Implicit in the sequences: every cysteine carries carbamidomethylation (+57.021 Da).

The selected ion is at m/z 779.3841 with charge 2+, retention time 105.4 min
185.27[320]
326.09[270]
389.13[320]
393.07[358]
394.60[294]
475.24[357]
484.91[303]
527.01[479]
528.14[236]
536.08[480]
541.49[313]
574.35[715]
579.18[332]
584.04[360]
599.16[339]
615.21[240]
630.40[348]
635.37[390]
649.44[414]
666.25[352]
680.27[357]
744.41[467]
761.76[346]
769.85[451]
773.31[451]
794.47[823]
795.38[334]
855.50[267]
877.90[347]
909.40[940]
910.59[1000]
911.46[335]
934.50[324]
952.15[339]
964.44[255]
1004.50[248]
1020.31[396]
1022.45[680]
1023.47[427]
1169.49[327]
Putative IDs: {"IDCFLDGYVSQLK": "99%"}
Calculated mass: 1556.7545 Da
Precursor error: -0.5 ppm
Species: Homo sapiens
Measured neutral mass: 1556.754 Da
Termini: one end was not made by the enzyme
Residues whose order the peaks leave open: I1-C3, G7-Y8, S10-K13
Fragment annotation: b3 = 389.13 | y4 = 475.24 | b4 = 536.08 | y5 = 574.35 | b5 = 649.44 | y7 = 794.47 | y7 M+1 = 795.38 | y8 = 909.40 | y9-H2O = 1004.50 | y9 = 1022.45 | y9 M+1 = 1023.47 | y10 = 1169.49

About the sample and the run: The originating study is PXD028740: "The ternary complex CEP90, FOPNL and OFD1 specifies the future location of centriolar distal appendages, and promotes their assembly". Organism: Homo sapiens. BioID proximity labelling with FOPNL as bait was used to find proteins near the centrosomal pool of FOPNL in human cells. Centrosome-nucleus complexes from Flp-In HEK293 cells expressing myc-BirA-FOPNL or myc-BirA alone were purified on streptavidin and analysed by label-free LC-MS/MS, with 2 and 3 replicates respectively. The proteins underwent trypsin digestion. The measurements used Orbitrap Fusion as the mass spectrometer and CID for fragmentation. Fragments were measured at unit resolution, so match them within 0.5 m/z.